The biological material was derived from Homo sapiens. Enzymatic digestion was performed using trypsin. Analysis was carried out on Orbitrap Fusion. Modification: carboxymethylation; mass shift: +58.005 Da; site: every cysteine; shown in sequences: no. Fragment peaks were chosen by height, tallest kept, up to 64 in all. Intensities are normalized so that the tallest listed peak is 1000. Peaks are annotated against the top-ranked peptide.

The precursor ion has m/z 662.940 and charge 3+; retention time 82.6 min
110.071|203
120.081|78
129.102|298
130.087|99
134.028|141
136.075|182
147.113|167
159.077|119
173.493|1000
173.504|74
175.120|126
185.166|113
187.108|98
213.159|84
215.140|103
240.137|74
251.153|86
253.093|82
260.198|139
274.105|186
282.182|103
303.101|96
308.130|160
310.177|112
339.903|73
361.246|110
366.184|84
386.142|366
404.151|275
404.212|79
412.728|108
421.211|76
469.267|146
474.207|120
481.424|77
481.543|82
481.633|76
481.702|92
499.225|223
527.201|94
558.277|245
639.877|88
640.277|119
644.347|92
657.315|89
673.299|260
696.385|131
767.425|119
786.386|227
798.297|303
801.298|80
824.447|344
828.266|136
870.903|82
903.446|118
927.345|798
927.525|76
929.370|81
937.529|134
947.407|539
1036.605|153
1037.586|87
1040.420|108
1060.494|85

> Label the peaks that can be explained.
y1 +K	147.113
y2 +C	308.130
y3 +L	421.211
y4 +H	558.277
y5 +D	673.299
y6 +L	786.386
y7 +C	947.407
y7++	474.207
y8 +I	1060.494
b7	798.297
b8 +E	927.345
b9 +I	1040.420
y1-H2O	129.102
y1-NH3	130.087
y7-H2O	929.370
a2	187.108
int EIC-H2O	386.142
int EIC	404.151
H immonium	110.071

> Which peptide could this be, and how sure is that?
VDDHDSEEICLDHLCK
Probability correct: 99%

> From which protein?
Zinc finger CCCH-type antiviral protein 1 (ZC3HAV1, Q7Z2W4), residues 504 to 519.